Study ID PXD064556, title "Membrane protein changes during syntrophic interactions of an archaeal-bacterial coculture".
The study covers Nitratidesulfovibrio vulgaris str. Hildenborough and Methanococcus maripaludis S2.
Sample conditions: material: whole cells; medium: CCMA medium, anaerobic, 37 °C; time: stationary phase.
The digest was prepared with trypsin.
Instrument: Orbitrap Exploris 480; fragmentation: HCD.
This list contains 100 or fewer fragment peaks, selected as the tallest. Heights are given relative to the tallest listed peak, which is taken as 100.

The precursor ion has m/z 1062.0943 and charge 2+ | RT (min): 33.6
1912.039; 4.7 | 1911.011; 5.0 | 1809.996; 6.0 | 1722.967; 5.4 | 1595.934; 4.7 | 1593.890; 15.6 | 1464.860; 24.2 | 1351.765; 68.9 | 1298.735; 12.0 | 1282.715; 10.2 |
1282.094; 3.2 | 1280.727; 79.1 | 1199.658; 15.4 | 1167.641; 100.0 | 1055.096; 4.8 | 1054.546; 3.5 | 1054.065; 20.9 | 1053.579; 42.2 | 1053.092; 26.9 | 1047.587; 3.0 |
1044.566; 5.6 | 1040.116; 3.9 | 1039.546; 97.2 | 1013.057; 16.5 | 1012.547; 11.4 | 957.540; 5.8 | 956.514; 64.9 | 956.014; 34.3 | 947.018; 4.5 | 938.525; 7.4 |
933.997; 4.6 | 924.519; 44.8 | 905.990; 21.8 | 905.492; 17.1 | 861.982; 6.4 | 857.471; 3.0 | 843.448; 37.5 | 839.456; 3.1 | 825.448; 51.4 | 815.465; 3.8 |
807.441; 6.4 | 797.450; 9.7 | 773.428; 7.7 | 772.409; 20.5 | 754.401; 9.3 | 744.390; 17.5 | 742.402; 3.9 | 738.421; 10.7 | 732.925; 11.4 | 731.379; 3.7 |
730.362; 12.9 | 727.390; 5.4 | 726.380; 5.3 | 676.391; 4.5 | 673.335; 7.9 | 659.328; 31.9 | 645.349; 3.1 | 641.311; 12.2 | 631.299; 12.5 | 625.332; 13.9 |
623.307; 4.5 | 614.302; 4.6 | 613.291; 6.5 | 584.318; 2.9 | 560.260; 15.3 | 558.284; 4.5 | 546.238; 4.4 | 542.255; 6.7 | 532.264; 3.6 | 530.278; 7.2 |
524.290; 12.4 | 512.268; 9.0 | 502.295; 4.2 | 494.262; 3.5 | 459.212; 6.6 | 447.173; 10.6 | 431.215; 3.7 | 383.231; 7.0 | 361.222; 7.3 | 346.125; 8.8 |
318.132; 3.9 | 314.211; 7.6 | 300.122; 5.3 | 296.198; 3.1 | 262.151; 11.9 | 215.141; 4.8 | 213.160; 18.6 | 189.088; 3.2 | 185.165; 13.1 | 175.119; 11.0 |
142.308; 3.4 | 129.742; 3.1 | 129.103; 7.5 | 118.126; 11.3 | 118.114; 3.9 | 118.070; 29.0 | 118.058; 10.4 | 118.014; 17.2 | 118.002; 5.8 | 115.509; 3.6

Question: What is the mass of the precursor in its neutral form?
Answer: With 1.00728 as the proton mass, (m/z − 1.00728) × 2 = 2122.174 Da.

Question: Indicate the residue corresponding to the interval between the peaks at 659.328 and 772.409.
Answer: The match is leucine or isoleucine (L/I): gap 113.081, residue mass 113.084.

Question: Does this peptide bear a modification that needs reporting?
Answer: No modifications to list.

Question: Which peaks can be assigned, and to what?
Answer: 1167.641: y10; 1039.546: y9; 1280.727: y11; 1351.765: y12; 956.514: y17^2 isotope; 825.448: y7; 924.519: y8; 1053.579: p-NH3^2; 843.448: b8; 956.014: y17^2; 659.328: b6; 1053.092: p-H2O^2; 1464.860: y13; 905.990: y16^2 isotope; 772.409: b7; 213.160: b2; 905.492: y16^2; 1013.057: y18^2 isotope; 1593.890: y14; 1199.658: b11; 625.332: y5; 185.165: a2; 524.290: y4; 641.311: b6-H2O; 1298.735: b12; 262.151: y2; 1012.547: y18^2; 732.925: y13^2; 175.119: y1; 738.421: y6; 447.173: internal TSEE; 797.450: y14^2; 754.401: b7-H2O; 512.268: b5-H2O; 346.125: internal SEE; 314.211: b3; 938.525: b9-H2O; 361.222: y3; 530.278: b5; 383.231: b4-H2O; 459.212: internal SEEL; 807.441: y7-H2O; 861.982: y15^2; 300.122: internal TSE-H2O; 1911.011: y17; 215.141: internal LT; 947.018: y17-H2O^2; 676.391: y12^2; 318.132: internal TSE; 431.215: internal LTSE; 189.088: internal TS; 296.198: b3-H2O; 584.318: y10^2

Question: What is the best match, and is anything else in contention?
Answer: VLTSEELALKDVSLTYVSR, almost certain

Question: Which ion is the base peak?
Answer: m/z 1167.641 is y10: the last 10 residues (KDVSLTYVSR), charge 1+.